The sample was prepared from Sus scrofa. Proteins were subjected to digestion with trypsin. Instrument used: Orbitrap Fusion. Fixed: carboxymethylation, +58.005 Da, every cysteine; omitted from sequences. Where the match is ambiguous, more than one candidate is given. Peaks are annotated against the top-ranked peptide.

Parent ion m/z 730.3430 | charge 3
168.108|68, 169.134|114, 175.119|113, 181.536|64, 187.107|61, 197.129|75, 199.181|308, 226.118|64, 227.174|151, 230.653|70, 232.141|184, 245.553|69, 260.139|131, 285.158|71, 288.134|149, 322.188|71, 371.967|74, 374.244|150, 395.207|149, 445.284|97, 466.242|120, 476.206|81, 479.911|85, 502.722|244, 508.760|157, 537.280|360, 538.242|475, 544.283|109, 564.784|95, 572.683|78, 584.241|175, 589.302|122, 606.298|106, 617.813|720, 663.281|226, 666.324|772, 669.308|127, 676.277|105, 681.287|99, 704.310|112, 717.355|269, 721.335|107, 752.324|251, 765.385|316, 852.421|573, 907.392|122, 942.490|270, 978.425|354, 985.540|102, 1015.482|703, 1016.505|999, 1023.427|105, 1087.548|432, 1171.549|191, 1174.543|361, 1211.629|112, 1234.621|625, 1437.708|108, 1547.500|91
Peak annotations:
y(1)	175.119
y(3)	395.207
y(4)	466.242
y(5)	537.280
y(6)	666.324
y(7)	765.385
y(8)	852.421
y(9)	1015.482
y(11)	1211.629
y(11)++	606.298
y(13)	1437.708
b(7)	752.324
b(9)	978.425
b(10)++	538.242
b(11)	1174.543
b(12)++	669.308
internal PESTHE	681.287
Candidates, best first:
  APESTHEPEPVYSVEAAGYR | almost certain
Formula: C96H141N25O34
Calculated mass: 2188.0073 Da
Precursor error: -0.0 ppm
Cleavages seen: 11 of 19
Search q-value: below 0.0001
Measured neutral mass: 2188.007 Da
Residues whose order the peaks leave open: A1-E7, P8-E9, G18-Y19